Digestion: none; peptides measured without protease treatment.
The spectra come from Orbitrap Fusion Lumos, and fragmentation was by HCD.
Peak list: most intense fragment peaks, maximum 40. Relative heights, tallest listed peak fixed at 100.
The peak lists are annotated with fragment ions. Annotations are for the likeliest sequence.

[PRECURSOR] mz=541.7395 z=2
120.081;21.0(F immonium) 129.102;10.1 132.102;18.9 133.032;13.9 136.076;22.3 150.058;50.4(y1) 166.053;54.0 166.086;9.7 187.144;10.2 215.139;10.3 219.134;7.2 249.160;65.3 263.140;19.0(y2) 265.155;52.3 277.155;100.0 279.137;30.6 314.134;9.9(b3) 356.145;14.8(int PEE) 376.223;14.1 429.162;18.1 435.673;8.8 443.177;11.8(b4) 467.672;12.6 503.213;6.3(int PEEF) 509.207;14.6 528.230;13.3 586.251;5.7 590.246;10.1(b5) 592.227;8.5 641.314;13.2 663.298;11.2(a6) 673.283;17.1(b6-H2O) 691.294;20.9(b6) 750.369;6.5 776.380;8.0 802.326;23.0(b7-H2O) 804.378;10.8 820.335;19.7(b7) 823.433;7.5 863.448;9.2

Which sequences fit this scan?
SPEEFTEIM
Posterior probability: 99%